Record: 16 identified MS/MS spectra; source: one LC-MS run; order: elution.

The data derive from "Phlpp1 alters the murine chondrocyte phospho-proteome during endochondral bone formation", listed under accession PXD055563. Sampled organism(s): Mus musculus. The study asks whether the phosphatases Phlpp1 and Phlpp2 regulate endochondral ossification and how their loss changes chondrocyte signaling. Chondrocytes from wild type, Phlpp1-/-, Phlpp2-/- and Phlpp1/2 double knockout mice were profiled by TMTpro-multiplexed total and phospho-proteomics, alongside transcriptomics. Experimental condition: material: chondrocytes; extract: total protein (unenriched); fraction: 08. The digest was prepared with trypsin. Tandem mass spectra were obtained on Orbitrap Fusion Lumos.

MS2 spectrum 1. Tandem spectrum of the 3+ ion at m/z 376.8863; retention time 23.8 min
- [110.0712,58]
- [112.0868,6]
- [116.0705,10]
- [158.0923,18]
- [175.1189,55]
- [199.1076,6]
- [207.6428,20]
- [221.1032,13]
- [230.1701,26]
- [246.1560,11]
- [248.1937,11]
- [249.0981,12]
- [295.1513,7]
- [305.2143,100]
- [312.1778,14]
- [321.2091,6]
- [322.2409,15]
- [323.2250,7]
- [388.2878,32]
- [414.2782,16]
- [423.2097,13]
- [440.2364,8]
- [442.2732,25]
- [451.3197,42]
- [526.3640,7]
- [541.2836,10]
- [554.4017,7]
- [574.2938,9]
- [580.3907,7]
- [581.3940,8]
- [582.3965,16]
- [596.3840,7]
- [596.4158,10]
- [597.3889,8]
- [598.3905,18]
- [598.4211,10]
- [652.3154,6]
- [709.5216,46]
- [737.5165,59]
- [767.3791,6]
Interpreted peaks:
305.2143: cleaved tag
110.0712: immonium H
175.1189: y1
442.2732: b1
598.3905: a3
158.0923: y1-NH3
414.2782: a1
246.1560: y2
574.2938: y5
112.0868: immonium R-NH3
Peptide call: [TMTpro]-HLAQEAR
Match probability: 0.95
Modifications: a TMTpro tag on the N-terminus; Formula: C42[13C]7H82N14[15N]2O14; Bonds covered: 4 of 6

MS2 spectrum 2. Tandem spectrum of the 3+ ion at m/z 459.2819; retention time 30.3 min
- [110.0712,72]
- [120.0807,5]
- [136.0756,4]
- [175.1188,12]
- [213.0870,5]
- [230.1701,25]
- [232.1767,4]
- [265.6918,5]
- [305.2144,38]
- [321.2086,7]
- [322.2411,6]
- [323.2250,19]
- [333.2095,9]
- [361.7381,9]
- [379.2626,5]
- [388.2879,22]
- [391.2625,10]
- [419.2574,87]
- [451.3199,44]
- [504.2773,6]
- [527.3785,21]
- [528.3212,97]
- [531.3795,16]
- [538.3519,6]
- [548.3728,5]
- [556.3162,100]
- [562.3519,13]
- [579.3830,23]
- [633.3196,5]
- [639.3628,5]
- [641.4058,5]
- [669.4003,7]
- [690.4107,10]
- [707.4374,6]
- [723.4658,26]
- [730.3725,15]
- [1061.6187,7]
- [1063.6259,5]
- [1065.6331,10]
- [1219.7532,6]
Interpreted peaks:
556.3162: b2
528.3212: a2
419.2574: b1
110.0712: immonium H
451.3199: y1
305.2144: cleaved tag
579.3830: y2
562.3519: y2-NH3
391.2625: a1
Peptide call: [TMTpro]-NHGALQK[TMTpro]
Match probability: 0.90
Modifications: a TMTpro tag on the N-terminus and a TMTpro tag on K7; Formula: C48[13C]14H104N14[15N]4O16; Bonds covered: 4 of 6

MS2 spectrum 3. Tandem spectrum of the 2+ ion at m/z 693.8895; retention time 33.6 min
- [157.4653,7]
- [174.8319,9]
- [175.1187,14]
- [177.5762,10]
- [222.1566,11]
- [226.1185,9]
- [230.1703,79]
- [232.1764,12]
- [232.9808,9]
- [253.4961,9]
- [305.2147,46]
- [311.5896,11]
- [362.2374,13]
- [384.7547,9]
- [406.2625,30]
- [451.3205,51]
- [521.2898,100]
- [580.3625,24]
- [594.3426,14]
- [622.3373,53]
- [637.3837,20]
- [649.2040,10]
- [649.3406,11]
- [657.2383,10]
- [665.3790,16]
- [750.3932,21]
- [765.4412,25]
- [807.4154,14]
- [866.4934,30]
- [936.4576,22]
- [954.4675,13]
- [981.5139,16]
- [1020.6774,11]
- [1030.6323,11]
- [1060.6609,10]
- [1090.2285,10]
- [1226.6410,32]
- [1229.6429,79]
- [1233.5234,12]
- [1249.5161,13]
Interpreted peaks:
521.2898: b2
622.3373: b3
451.3205: y1
305.2147: cleaved tag
406.2625: b1
866.4934: y6
765.4412: y5
580.3625: y2
936.4576: b7
750.3932: b5
637.3837: y3
981.5139: y7
594.3426: a3
807.4154: b6
Peptide call: [TMTpro]-TDTAGGEK[TMTpro]
Match probability: 0.99
Modifications: a TMTpro tag on the N-terminus and a TMTpro tag on K8; Formula: C46[13C]14H101N11[15N]4O21; Bonds covered: 6 of 7

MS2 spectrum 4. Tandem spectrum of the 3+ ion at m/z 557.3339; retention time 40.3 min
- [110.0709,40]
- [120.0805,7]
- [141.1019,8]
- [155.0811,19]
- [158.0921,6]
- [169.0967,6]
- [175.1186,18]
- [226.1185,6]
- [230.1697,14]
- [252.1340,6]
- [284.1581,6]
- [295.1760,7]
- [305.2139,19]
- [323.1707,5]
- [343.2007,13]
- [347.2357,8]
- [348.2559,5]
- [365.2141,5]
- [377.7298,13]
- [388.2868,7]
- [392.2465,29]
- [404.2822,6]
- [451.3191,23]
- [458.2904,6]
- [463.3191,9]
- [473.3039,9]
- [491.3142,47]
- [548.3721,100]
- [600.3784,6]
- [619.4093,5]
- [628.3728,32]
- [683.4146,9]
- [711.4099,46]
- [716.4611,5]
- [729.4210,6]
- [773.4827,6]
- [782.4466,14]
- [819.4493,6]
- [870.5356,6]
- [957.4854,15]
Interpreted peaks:
548.3721: y2
491.3142: b2
711.4099: b4-H2O
110.0709: immonium H
628.3728: b3
392.2465: b1
451.3191: y1
155.0811: PG internal
305.2139: cleaved tag
782.4466: b5-H2O
463.3191: a2
473.3039: b2-H2O
141.1019: AP-CO internal
729.4210: b4
773.4827: y5
870.5356: y6
600.3784: a3
169.0967: AP internal
252.1340: PGP internal
226.1185: APG internal
619.4093: y3
365.2141: b4 2+
716.4611: y4
323.1707: APGP internal
Peptide call: [TMTpro]-SVHTAPGPAPK[TMTpro]
Match probability: 0.99
Modifications: a TMTpro tag on the N-terminus and a TMTpro tag on K11; Formula: C63[13C]14H126N16[15N]4O20; Bonds covered: 10 of 10

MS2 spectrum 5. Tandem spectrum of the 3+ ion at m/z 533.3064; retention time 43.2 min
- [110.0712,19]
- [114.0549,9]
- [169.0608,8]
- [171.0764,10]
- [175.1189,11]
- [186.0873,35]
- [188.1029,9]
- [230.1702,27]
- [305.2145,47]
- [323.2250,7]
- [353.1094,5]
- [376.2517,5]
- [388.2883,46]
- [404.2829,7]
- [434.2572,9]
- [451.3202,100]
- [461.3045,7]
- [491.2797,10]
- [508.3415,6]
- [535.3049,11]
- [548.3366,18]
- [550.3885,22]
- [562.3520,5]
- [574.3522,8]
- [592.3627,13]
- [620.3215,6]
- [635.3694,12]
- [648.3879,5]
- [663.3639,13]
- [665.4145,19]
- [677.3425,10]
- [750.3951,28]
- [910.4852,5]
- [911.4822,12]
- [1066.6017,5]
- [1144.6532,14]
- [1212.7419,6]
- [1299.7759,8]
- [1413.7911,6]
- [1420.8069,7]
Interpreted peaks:
451.3202: y1
305.2145: cleaved tag
750.3951: SDK[TMTpro]D internal
550.3885: y2
665.4145: y3
663.3639: DK[TMTpro]D internal
635.3694: SDK[TMTpro] internal
171.0764: b2
114.0549: b1
1299.7759: y6
1212.7419: y5
648.3879: y3-NH3
Peptide call: [Acetyl]-AGQSDK[TMTpro]DVK[TMTpro]
Match probability: 0.99
Modifications: acetylation on the N-terminus, a TMTpro tag on K6 and a TMTpro tag on K9; Formula: C56[13C]14H118N14[15N]4O23; Bonds covered: 7 of 8

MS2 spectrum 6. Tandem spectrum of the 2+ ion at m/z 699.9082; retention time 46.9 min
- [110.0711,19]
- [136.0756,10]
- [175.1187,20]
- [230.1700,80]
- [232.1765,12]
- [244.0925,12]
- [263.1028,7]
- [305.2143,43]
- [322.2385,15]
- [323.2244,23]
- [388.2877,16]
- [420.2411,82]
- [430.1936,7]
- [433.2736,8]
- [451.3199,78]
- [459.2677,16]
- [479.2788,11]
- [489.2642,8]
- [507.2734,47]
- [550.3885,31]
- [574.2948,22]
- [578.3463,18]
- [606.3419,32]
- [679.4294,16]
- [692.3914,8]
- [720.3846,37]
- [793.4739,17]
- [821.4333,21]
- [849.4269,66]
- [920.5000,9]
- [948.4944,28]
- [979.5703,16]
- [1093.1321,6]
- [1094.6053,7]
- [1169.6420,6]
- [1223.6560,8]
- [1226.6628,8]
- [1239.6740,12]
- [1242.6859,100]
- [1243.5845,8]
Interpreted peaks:
420.2411: b1
451.3199: y1
849.4269: b5
507.2734: b2
305.2143: cleaved tag
720.3846: b4
606.3419: b3
550.3885: y2
948.4944: b6
821.4333: a5
578.3463: a3
793.4739: y4
679.4294: y3
979.5703: y6
244.0925: NE internal
479.2788: a2
920.5000: a6
692.3914: a4
489.2642: b2-H2O
430.1936: SVNE internal
Peptide call: [TMTpro]-DSVNEVK[TMTpro]
Match probability: 0.99
Modifications: a TMTpro tag on the N-terminus and a TMTpro tag on K7; Formula: C48[13C]14H105N11[15N]4O20; Bonds covered: 6 of 6

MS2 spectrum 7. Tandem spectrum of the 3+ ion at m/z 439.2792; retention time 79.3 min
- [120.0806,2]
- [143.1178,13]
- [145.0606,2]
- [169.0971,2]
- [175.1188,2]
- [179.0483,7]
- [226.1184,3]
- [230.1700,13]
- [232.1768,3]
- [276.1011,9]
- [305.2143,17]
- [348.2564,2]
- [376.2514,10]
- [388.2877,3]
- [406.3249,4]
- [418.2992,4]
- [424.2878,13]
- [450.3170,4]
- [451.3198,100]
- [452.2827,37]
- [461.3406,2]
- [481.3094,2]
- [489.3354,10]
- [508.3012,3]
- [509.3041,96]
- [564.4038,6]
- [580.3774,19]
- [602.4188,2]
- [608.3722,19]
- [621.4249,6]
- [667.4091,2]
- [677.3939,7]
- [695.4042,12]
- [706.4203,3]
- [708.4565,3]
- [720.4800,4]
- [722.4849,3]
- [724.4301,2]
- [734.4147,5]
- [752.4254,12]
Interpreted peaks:
451.3198: y1
509.3041: b2
452.2827: b1
608.3722: b3
580.3774: a3
305.2143: cleaved tag
424.2878: a1
752.4254: b5
695.4042: b4
677.3939: b4-H2O
564.4038: y2
621.4249: y3
734.4147: b5-H2O
708.4565: y4
481.3094: a2
145.0606: SG internal
120.0806: immonium F
667.4091: a4
724.4301: a5
Peptide call: [TMTpro]-FGVSGIK[TMTpro]
Match probability: 0.99
Modifications: a TMTpro tag on the N-terminus and a TMTpro tag on K7; Formula: C49[13C]14H104N10[15N]4O15; Bonds covered: 6 of 6

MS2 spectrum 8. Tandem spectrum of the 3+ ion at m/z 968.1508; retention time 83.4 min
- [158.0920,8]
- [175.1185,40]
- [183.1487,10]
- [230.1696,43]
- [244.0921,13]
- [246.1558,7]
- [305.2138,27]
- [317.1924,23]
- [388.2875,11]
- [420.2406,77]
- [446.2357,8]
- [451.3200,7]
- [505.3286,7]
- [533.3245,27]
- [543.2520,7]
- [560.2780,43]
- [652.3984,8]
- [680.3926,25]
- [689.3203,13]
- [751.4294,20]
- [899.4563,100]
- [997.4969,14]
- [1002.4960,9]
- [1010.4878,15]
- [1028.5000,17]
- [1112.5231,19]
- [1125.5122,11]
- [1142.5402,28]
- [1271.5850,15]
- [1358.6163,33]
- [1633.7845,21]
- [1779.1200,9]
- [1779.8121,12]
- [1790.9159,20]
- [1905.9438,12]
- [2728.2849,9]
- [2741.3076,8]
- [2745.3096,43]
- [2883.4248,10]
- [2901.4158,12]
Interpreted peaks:
899.4563: y8
420.2406: b1
560.2780: y5
175.1185: y1
1358.6163: y12
1142.5402: y10
305.2138: cleaved tag
533.3245: b2
680.3926: b3
317.1924: y3
751.4294: b4
1790.9159: y13
1112.5231: b7
1028.5000: y9
1010.4878: y9-H2O
1271.5850: y11
997.4969: b6
689.3203: y6
244.0921: EN internal
1905.9438: y14
1125.5122: y10-NH3
1002.4960: b12 2+
652.3984: a3
158.0920: y1-NH3
446.2357: y4
505.3286: a2
543.2520: y5-NH3
246.1558: y2
Peptide call: [TMTpro]-DIFAMDDK[TMTpro]SENEPIENEAAR
Match probability: 0.99
Modifications: a TMTpro tag on the N-terminus and a TMTpro tag on K8; Formula: C111[13C]14H198N28[15N]4O44S; Bonds covered: 17 of 19

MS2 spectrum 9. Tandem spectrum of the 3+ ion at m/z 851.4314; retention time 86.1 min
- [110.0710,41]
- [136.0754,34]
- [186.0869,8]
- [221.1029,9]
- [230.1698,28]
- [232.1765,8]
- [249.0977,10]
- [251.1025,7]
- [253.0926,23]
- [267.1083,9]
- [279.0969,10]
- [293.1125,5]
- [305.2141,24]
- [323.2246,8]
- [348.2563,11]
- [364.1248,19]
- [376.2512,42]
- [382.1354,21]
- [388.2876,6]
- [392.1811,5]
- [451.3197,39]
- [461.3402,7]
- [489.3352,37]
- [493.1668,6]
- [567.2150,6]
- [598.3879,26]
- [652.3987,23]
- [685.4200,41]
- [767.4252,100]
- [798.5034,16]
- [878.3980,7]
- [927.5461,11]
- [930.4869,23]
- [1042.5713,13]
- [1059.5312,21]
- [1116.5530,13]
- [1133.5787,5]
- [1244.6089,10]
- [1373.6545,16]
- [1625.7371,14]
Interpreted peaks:
767.4252: b4
376.2512: b1
110.0710: immonium H
685.4200: y3
451.3197: y1
489.3352: b2
136.0754: immonium Y
598.3879: y2
305.2141: cleaved tag
652.3987: b3
253.0926: HD internal
930.4869: b5
382.1354: EHD internal
1059.5312: b6
364.1248: EHD-H2O internal
1373.6545: b9
798.5034: y4
1625.7371: b11
1116.5530: b7
1042.5713: y6
348.2563: a1
927.5461: y5
279.0969: YD internal
1244.6089: b8
249.0977: EH-H2O internal
267.1083: EH internal
186.0869: GQ internal
461.3402: a2
251.1025: YD-CO internal
293.1125: YE internal
392.1811: LYD internal
Peptide call: [TMTpro]-ALYDYEGQEHDELSFK[TMTpro]
Match probability: 0.99
Modifications: a TMTpro tag on the N-terminus and a TMTpro tag on K16; Formula: C103[13C]14H172N22[15N]4O37; Bonds covered: 15 of 15

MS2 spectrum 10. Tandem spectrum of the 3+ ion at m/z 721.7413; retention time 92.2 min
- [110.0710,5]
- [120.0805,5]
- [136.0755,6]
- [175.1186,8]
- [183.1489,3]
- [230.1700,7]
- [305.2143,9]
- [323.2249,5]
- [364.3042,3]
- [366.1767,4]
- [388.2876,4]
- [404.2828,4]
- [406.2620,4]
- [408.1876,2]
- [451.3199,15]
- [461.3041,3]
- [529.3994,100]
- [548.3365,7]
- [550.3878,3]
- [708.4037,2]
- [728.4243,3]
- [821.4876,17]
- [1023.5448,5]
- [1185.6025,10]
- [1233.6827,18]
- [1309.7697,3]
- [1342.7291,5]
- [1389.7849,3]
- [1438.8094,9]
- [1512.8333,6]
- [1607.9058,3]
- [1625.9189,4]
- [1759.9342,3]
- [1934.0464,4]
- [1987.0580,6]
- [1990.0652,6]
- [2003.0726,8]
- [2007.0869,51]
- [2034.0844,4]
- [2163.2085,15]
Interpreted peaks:
1233.6827: y11
821.4876: y7
2163.2085: p
305.2143: cleaved tag
175.1186: y1
548.3365: b3
1512.8333: b12
136.0755: immonium Y
1342.7291: b10
1023.5448: y9
1625.9189: b13
404.2828: b1
1607.9058: b13-H2O
1389.7849: y12
1759.9342: y16
461.3041: b2
408.1876: y3-NH3
708.4037: y6
Peptide call: [TMTpro]-VGSPERPLSDLGLISYR
Match probability: 0.99
Modifications: a TMTpro tag on the N-terminus; Formula: C90[13C]7H160N24[15N]2O29; Bonds covered: 11 of 16

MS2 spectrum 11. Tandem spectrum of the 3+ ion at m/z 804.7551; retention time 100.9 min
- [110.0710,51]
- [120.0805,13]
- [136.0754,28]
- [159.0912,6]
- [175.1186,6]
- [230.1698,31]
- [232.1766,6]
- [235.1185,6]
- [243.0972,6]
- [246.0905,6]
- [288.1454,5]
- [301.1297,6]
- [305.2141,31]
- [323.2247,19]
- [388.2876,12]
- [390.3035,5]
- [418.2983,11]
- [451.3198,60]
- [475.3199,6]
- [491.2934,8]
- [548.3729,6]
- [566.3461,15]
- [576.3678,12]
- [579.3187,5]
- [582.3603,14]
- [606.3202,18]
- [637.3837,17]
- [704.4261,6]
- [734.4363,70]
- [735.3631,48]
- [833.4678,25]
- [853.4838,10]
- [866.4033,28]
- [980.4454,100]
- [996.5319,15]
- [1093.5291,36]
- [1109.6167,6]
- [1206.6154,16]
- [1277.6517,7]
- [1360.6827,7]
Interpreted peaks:
980.4454: b5
734.4363: y4
451.3198: y1
110.0710: immonium H
735.3631: b3
1093.5291: b6
305.2141: cleaved tag
866.4033: b4
136.0754: immonium Y
606.3202: b2
637.3837: y3
1206.6154: b7
566.3461: y2
853.4838: y5-H2O
491.2934: b1
1360.6827: b9-H2O
1277.6517: b8
301.1297: YH internal
159.0912: immonium W
246.0905: MN internal
235.1185: HP internal
Peptide call: [TMTpro]-WDEMNILATYHPADK[TMTpro]
Match probability: 0.99
Modifications: a TMTpro tag on the N-terminus and a TMTpro tag on K15; Formula: C97[13C]14H168N22[15N]4O31S; Bonds covered: 12 of 14
Likely co-fragmented peptide: [TMTpro]-LGTQEYLQQLESHMK[TMTpro]/3 at m/z 805.11, with b2 475.3199, b3 576.3678, y2 582.3603, b4 704.4261, b5 833.4678, b6 996.5319, b7 1109.6167

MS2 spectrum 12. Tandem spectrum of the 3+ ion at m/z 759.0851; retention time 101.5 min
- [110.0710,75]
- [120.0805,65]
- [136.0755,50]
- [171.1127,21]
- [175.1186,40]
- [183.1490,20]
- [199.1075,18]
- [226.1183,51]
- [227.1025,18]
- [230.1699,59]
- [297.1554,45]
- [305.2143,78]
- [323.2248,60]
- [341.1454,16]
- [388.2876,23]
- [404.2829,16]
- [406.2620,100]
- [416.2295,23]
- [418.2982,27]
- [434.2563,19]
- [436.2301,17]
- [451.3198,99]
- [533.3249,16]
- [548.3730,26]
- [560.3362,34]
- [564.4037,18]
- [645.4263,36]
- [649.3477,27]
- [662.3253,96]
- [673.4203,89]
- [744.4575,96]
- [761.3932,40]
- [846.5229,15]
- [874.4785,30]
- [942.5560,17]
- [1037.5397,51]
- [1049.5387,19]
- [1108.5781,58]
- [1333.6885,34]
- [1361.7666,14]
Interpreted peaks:
406.2620: b1
662.3253: y5
744.4575: b5
673.4203: b4
305.2143: cleaved tag
120.0805: immonium F
1108.5781: y9
1037.5397: y8
226.1183: PQ internal
136.0755: immonium Y
297.1554: PQA internal
175.1186: y1
761.3932: y6
645.4263: a4
560.3362: b3
1333.6885: y11
874.4785: y7
171.1127: GL internal
199.1075: PT internal
227.1025: PE internal
436.2301: y3
942.5560: b7
341.1454: PEN internal
Peptide call: [TMTpro]-TPGLAPTPQAYLVPENFR
Match probability: 0.99
Modifications: a TMTpro tag on the N-terminus; Formula: C99[13C]7H164N24[15N]2O29; Bonds covered: 12 of 17

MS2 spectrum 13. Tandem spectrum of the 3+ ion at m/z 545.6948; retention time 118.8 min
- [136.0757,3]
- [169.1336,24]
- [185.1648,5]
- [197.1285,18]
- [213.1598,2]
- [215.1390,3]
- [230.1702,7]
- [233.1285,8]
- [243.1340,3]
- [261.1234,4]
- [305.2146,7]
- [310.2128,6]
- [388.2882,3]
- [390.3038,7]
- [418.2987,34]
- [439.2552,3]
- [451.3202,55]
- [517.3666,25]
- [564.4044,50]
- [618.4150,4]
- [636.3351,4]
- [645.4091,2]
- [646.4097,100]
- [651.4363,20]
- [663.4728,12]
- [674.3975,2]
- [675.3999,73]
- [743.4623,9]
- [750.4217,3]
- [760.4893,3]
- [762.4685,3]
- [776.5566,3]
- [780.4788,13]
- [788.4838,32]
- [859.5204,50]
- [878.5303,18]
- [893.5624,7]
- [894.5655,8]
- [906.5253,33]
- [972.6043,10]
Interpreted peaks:
675.3999: b3
451.3202: y1
564.4044: y2
859.5204: b5
418.2987: b1
788.4838: b4
663.4728: y3
972.6043: b6
305.2146: cleaved tag
390.3038: a1
185.1648: LV-CO internal
776.5566: y4
760.4893: a4
243.1340: EL internal
215.1390: EL-CO internal
213.1598: LV internal
Peptide call: [TMTpro]-LQELALVLK[TMTpro]
Match probability: 0.99
Modifications: a TMTpro tag on the N-terminus and a TMTpro tag on K9; Formula: C64[13C]14H137N13[15N]4O19; Bonds covered: 7 of 8

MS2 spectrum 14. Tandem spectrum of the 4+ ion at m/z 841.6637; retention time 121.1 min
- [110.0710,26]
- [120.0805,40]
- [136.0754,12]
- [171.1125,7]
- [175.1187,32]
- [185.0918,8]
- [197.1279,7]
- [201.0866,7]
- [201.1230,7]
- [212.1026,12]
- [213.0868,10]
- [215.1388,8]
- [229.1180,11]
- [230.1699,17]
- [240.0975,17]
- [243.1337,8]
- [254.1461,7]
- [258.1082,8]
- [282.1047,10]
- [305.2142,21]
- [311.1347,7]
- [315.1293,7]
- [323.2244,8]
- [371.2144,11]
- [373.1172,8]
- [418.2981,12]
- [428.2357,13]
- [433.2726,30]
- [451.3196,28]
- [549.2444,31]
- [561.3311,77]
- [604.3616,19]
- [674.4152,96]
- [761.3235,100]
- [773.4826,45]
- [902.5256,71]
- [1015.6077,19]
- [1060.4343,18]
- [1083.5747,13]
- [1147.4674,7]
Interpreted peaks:
761.3235: y6
674.4152: b3
561.3311: b2
902.5256: b5
773.4826: b4
120.0805: immonium F
175.1187: y1
549.2444: y4
433.2726: b1
305.2142: cleaved tag
1015.6077: b6
1060.4343: y9
240.0975: EQ-H2O internal
229.1180: VE internal
213.0868: DP internal
373.1172: PDC[Carbamidomethyl] internal
215.1388: EL-CO internal
258.1082: EQ internal
185.0918: SP internal
243.1337: EL internal
201.1230: VE-CO internal
1147.4674: y10
201.0866: AE internal
171.1125: VA internal
315.1293: QAD internal
Peptide call: [TMTpro]-QQLVELVAEQADLEQAFSPSDPDC[Carbamidomethyl]VDR
Match probability: 0.90
Modifications: a TMTpro tag on the N-terminus and carbamidomethylation on C24; Formula: C137[13C]7H228N36[15N]2O52S; Bonds covered: 11 of 26

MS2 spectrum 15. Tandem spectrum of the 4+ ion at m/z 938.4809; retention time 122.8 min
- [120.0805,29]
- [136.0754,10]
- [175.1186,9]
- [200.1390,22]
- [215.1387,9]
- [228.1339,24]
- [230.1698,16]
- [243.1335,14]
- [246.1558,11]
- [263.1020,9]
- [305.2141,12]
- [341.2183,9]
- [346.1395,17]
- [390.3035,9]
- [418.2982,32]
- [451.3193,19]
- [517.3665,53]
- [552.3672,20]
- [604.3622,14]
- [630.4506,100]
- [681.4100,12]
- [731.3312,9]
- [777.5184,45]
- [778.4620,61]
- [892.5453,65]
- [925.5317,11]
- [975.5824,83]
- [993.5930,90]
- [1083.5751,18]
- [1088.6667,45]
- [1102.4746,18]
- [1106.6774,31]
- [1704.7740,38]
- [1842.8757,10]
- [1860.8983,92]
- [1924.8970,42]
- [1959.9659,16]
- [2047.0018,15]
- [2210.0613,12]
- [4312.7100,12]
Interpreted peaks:
630.4506: b3
1860.8983: y14-CH4SO
993.5930: b6
975.5824: b6-H2O
892.5453: b5
517.3665: b2
1088.6667: b7-H2O
777.5184: b4
1924.8970: y14
418.2982: b1
1106.6774: b7
120.0805: immonium F
1102.4746: y10-CH4SO
1959.9659: y15-CH4SO
2047.0018: y16-CH4SO
243.1335: LE internal
305.2141: cleaved tag
2210.0613: y17-CH4SO
246.1558: y2
136.0754: immonium Y
175.1186: y1
263.1020: FD internal
215.1387: TL internal
390.3035: a1
731.3312: y7-CH4SO
Peptide call: [TMTpro]-IVLFDTLLEEYSVPNK[TMTpro]DNQEESGM[Oxidation]EAR
Match probability: 0.90
Modifications: a TMTpro tag on the N-terminus, a TMTpro tag on K16 and oxidation on M24; Formula: C151[13C]14H262N36[15N]4O56S; Bonds covered: 10 of 26

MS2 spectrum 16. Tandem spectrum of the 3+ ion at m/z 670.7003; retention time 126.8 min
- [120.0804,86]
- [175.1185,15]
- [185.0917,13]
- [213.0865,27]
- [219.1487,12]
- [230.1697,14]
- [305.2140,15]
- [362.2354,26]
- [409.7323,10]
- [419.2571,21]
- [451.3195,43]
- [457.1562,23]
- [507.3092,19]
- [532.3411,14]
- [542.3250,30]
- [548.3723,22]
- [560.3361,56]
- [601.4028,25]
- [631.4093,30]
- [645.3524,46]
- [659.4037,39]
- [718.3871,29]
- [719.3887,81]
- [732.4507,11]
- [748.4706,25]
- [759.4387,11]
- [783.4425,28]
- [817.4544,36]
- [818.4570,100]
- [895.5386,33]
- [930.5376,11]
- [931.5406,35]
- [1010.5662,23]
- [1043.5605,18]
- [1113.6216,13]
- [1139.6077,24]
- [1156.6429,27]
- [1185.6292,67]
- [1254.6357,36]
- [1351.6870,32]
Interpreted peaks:
120.0804: immonium F
560.3361: b3
659.4037: b4
1254.6357: y10
895.5386: y7
1351.6870: y11
542.3250: b3-H2O
631.4093: a4
362.2354: b1
748.4706: y6
601.4028: y5
1139.6077: y9
1010.5662: y8
457.1562: PDED internal
305.2140: cleaved tag
175.1185: y1
532.3411: a3
Peptide call: [TMTpro]-GPTVPDEDFFSLILR
Match probability: 0.99
Modifications: a TMTpro tag on the N-terminus; Formula: C87[13C]7H145N19[15N]2O27; Bonds covered: 10 of 14